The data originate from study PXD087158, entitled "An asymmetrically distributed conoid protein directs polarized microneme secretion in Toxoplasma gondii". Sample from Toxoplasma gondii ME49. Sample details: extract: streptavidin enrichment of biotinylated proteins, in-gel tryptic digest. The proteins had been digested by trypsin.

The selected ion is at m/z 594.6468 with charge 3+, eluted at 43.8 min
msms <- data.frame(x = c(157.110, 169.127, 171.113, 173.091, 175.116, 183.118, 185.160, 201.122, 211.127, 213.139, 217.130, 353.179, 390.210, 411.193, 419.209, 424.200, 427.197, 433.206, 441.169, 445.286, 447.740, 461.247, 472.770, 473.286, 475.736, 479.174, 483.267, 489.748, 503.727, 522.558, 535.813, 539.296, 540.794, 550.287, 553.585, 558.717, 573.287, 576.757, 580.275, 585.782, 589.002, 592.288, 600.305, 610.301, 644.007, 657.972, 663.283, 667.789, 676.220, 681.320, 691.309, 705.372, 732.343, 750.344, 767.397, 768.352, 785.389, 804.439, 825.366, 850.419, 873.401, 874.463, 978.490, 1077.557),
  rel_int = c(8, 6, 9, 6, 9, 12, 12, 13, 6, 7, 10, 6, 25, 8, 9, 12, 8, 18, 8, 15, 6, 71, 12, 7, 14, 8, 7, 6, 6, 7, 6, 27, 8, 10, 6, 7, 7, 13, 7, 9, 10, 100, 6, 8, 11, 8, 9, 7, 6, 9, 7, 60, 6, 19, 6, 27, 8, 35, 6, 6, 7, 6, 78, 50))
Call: ALEHETSPIVIMATNR [confident]
Chemical formula: C76H128N22O25S
Calculated monoisotopic mass: 1780.9142 Da
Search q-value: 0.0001
Order not shown by the fragments: A1-E5, T14-N15
Marked peaks: {"y1 +R": 175.116, "y3 +TN": 390.210, "y4 +A": 461.247, "y5 +M": 592.288, "y6 +I": 705.372, "y7 +V": 804.439, "b5": 580.275, "b6 +T": 681.320, "b7 +S": 768.352, "b8^2+ +P": 433.206, "b9 +I": 978.490, "b9^2+": 489.748, "b10 +V": 1077.557, "y1-H2O": 157.110, "b7-H2O": 750.344, "b8-H2O^2+": 424.200, "AT internal": 173.091}